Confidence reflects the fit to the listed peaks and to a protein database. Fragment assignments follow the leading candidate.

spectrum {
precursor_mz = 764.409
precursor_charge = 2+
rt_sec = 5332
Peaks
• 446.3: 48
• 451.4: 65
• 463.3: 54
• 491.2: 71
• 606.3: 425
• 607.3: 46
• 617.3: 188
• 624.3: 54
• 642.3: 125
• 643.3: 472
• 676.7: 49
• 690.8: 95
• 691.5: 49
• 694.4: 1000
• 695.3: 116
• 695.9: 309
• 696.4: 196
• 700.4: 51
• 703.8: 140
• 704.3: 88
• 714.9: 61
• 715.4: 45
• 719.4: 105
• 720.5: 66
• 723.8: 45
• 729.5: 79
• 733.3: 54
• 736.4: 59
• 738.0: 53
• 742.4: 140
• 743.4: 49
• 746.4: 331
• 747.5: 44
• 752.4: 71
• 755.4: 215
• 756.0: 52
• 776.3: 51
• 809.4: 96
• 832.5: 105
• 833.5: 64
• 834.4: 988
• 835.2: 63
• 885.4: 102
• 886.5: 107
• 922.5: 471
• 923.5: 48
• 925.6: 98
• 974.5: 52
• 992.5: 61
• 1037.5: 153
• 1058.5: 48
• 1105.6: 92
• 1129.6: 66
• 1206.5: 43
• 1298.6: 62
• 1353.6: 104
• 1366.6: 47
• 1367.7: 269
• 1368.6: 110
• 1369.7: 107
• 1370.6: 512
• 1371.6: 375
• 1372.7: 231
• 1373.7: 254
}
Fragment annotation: 694.4 [y(6)], 809.4 [y(7)], 922.5 [y(8)], 1037.5 [y(9)], 491.2 [b(1)], 606.3 [b(2)], 719.4 [b(3)], 834.4 [b(4)], 992.5 [b(6)], 1105.6 [b(7)], 1206.5 [b(8)], 1353.6 [b(9)], 974.5 [b(6)-H2O], 463.3 [a(1)], 691.5 [a(3)], 755.4 [precursor-H2O++], 607.3 [b(2) isotope], 695.3 [y(6) isotope], 835.2 [b(4) isotope], 923.5 [y(8) isotope]
Proposed sequence: (+304.21)-WDLDGTLTFR (prob. 0.99)
Molecular formula: C64[13C]7H107N15[15N]2O20
Calculated mass: 1526.8054 Da
Matched intensity: 43%
Bonds covered: 8 of 9
From protein: Fumarate reductase iron-sulfur subunit (KY5_4958c, A0A291QEN2)
Residues: 64-73
Taxon: Streptomyces formicae
Order not shown by the fragments: G5-T6

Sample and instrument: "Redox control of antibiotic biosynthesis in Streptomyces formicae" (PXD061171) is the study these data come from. Organism(s): Streptomyces formicae. Conditions of this sample: material: whole-cell biomass; medium: SFM agar; time: 5 days growth. Peptides were produced with trypsin as the protease. MS/MS on Orbitrap Eclipse, fragmentation by CID. The fragment scans are low resolution (about ±0.5 m/z).